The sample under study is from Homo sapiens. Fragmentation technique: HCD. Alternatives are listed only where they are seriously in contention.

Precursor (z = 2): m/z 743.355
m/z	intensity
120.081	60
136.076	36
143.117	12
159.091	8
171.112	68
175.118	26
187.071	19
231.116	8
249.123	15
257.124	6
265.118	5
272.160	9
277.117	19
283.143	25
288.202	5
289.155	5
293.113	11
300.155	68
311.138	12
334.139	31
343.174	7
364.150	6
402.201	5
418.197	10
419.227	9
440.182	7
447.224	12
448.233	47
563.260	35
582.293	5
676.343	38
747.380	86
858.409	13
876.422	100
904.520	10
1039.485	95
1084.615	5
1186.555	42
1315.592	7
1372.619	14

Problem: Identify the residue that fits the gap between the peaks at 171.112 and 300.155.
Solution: Peak-to-peak difference 129.043; matches glutamate (E), residue mass 129.043.

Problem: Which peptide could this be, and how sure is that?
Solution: LGEFYEALDC[Carbamidomethyl]LR - 0.99

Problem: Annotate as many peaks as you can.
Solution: [(120.081, "imm(F)"), (136.076, "imm(Y)"), (143.117, "a_2"), (171.112, "b_2"), (175.118, "y_1"), (187.071, "internal GE"), (249.123, "internal EF-CO"), (265.118, "internal YE-CO"), (272.160, "a_3"), (277.117, "internal EF"), (283.143, "internal FY-CO"), (288.202, "y_2"), (293.113, "internal YE"), (300.155, "b_3"), (311.138, "internal FY"), (334.139, "internal GEF"), (364.150, "internal YEA"), (419.227, "a_4"), (440.182, "internal EFY"), (447.224, "b_4"), (448.233, "y_3"), (563.260, "y_4"), (676.343, "y_5"), (747.380, "y_6"), (858.409, "y_7-H2O"), (876.422, "y_7"), (1039.485, "y_8"), (1186.555, "y_9"), (1315.592, "y_10"), (1372.619, "y_11")]

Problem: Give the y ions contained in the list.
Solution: y1, y2, y3, y4, y5, y6, y7, y8, y9, y10 and y11.

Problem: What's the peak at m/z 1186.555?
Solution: m/z 1186.555 is due to y_9, that is, the last 9 residues (FYEALDCLR), charge 1+.

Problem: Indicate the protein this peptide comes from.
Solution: Alpha-1-acid glycoprotein 1 (ORM1, P02763), residues 156 to 167.